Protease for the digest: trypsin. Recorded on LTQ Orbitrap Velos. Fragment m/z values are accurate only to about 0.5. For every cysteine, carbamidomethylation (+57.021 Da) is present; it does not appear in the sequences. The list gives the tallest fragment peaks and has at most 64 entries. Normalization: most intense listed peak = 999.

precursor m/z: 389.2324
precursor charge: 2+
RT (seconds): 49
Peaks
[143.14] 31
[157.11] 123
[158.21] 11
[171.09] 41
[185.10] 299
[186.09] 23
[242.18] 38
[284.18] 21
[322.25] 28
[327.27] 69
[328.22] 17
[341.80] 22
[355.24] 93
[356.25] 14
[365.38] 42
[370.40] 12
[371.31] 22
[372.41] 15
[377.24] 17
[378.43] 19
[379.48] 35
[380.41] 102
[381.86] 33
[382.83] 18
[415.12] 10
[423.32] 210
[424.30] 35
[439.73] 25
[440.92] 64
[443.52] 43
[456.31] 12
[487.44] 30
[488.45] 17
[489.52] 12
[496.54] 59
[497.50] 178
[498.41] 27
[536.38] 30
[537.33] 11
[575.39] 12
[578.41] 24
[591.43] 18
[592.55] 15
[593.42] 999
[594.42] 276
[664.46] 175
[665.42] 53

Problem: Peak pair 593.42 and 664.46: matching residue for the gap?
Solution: The separation is 71.04, consistent with alanine (A) at residue mass 71.04.

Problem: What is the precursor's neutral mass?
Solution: 776.450 Da, the result of (m/z minus 1.00728) times 2.

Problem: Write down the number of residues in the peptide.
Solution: It contains 7 residues.

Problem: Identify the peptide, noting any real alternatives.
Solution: {"IAGLTFR": "99%"}

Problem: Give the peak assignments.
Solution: a2 or y1-H2O at 157.11, b2 at 185.10, b3 at 242.18, y2 at 322.25, a4 at 327.27, b4 at 355.24, b4 13C at 356.25, prec-H2O++ at 380.41, y3 at 423.32, y3 13C at 424.30, y4 at 536.38, y4 13C at 537.33, y5 at 593.42, y5 13C at 594.42, y6 at 664.46, y6 13C at 665.42

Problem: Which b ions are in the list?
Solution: b2, b3 and b4.

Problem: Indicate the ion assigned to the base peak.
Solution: Ion y5 is the peak at m/z 593.42: the last 5 residues (GLTFR), charge 1+.